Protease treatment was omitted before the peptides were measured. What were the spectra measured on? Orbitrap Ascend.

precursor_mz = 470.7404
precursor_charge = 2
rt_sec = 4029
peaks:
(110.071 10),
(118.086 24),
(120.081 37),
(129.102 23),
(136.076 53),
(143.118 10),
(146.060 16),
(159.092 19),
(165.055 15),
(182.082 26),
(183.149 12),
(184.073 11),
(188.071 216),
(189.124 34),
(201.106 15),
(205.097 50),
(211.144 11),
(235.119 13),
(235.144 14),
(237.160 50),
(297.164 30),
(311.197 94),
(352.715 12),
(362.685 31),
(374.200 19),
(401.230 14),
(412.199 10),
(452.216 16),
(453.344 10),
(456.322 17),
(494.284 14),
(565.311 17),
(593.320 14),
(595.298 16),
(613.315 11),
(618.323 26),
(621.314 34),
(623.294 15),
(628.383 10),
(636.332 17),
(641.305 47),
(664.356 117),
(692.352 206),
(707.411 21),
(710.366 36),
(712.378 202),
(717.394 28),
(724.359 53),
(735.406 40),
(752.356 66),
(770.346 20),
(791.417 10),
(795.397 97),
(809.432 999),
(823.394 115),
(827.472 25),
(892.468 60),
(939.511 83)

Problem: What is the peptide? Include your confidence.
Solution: MPFRGYAV 99%

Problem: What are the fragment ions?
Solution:
m/z 118.086: y1
m/z 189.124: y2
m/z 565.311: y5
m/z 712.378: y6
m/z 809.432: y7
m/z 752.356: b6
m/z 823.394: b7
m/z 412.199: b7++
m/z 201.106: a2
m/z 724.359: a6
m/z 795.397: a7
m/z 401.230: internal PFR
m/z 621.314: internal PFRGY
m/z 692.352: internal PFRGYA
m/z 120.081: immonium F
m/z 136.076: immonium Y

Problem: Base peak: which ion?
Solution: The peak at m/z 809.432 is y7: the last 7 residues (PFRGYAV), charge 1+.